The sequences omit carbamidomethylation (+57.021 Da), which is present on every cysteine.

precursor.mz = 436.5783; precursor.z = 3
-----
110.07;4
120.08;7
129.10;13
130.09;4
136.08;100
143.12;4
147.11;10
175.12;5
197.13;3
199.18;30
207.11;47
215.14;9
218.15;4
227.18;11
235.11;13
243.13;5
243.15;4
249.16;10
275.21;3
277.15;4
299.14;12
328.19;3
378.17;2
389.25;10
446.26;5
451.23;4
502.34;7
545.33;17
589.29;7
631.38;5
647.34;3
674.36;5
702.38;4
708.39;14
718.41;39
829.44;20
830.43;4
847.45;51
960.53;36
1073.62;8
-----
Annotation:
y1: 147.11
y2: 275.21
y3: 389.25
y4: 502.34
y5: 631.38
y6: 718.41
y7: 847.45
y8: 960.53
y9: 1073.62
b2: 235.11
y1-H2O: 129.10
y1-NH3: 130.09
y7-H2O: 829.44
y7-NH3: 830.43
a2: 207.11
internal LL-CO: 199.18
internal LE-CO: 215.14
internal LL: 227.18
internal LE: 243.13
internal YL-CO: 249.16
internal YL: 277.15
imm Y: 136.08
Hits: {"AYLLESEINKK": 0.99}
Modified residues: none
Molecular formula: C59H98N14O19
Matched intensity: 80%
Bond coverage: 9 of 10
Observed mass: 1306.713 Da

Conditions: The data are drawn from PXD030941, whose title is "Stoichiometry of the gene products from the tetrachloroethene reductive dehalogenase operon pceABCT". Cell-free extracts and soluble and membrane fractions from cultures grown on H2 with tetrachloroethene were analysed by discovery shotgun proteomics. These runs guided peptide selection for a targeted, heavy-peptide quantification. The protease here was trypsin. Measured on Orbitrap Exploris 480.